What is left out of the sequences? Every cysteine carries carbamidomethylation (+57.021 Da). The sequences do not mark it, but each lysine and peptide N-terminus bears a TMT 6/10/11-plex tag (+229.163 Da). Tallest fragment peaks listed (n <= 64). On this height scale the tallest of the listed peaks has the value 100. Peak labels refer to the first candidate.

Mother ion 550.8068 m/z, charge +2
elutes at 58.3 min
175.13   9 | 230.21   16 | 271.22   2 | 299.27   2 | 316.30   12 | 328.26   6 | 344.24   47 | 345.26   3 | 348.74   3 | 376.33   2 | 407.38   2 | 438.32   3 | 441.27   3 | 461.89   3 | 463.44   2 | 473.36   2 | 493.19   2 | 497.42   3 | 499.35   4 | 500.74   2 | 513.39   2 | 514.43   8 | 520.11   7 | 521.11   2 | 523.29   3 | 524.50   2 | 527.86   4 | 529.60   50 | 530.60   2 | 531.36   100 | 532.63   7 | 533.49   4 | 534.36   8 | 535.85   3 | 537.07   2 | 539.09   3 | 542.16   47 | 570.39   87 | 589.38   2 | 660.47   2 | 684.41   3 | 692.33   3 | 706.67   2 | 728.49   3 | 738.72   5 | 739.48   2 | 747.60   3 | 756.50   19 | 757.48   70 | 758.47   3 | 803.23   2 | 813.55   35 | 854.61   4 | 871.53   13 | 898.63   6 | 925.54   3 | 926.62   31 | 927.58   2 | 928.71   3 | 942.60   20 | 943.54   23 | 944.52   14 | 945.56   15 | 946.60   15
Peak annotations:
ion	m/z
y1 +R	175.13
y3 +GL	345.26
y4 +W	531.36
y6 +PE	757.48
b1 +N	344.24
b2 +P	441.27
b3 +E	570.39
b4 +W	756.50
b5 +G	813.55
b6 +L	926.62
y2-NH3	271.22
y3-NH3	328.26
y4-H2O	513.39
y4-NH3	514.43
a1	316.30
a4	728.49
prec-H2O(2+)	542.16
y6 isotope	758.47
b6 isotope	927.58
First choice: NPEWGLR
Reliability: 0.99
Mods: only the fixed ones; Elemental formula: C47[13C]4H78N13[15N]O13; Precursor mass error: +1.2 ppm; Matched intensity: 63%; Bonds covered: 6 of 6; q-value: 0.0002; Neutral mass: 1099.599 Da; Stretches of unproven order: none

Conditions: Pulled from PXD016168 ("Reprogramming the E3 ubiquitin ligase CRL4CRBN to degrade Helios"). The sample was sourced from Homo sapiens. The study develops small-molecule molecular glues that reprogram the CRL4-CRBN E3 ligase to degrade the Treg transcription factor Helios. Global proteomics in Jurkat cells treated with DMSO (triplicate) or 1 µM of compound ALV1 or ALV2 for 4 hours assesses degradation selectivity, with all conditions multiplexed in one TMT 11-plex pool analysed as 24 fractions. Sample details: run type: fraction series; strain: Jurkat; material: cells; health: T-cell acute lymphoblastic leukemia cell line; time: 4 hours; tmt channels: vehicle (DMSO) x3, ALV1 1 µM, ALV2 1 µM; fraction: 20. The enzyme used for digestion was trypsin. Tandem mass spectra were obtained on Orbitrap Fusion Lumos by means of CID fragmentation. Fragment masses are of low resolution, good to about 0.5 m/z.